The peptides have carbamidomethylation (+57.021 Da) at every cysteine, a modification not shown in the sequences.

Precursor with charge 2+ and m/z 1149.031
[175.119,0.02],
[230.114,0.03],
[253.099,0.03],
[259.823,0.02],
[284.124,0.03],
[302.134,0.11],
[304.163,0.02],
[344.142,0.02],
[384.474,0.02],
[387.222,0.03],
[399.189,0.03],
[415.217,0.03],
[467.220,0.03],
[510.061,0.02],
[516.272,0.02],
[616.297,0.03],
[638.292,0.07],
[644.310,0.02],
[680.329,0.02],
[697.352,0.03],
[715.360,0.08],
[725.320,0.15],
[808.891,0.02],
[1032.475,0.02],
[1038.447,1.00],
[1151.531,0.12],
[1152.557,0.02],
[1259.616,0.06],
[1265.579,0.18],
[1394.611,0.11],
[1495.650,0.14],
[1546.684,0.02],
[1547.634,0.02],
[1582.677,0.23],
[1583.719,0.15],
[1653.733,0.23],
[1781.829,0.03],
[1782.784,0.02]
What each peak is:
175.119 → y1+ +R
304.163 → y2+ +E
467.220 → y3+ +Y
638.292 → y5+ +GN
725.320 → y6+ +S
1038.447 → y9+ +PSE
1151.531 → y10+ +L
1265.579 → y11+ +N
1394.611 → y12+ +E
1495.650 → y13+ +T
1582.677 → y14+ +S
1653.733 → y15+ +A
1781.829 → y16+ +Q
302.134 → b3+ +VSD
415.217 → b4+ +I
516.272 → b5+ +T
715.360 → b7+ +QA
1032.475 → b10+ +STE
1259.616 → b12+ +NL
284.124 → b3-H2O+
697.352 → b7-H2O+
387.222 → a4+
230.114 → TQ internal
Proposed sequence: VSDITQASTENLPSESGNYER
Assignment confidence: very strong
Modifications: none
Molecular formula: C94H149N27O40
Calculated monoisotopic mass: 2296.0455 Da
Intensity explained: 85%
Backbone bonds with an ion: 15 of 20
Source protein: Uncharacterized protein (NEMVEDRAFT_v1g242829, A7S4P3)
Protein positions: 748-768
Protein's organism: Nematostella vectensis

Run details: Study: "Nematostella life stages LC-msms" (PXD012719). The analysed material came from Nematostella vectensis. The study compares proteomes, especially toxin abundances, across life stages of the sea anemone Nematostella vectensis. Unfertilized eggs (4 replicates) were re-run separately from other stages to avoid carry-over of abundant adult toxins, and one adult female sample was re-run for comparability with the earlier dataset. Protein cleavage by trypsin. The data come from Q Exactive. Fragment peaks have been charge-reduced to 1+ wherever their charge could be determined.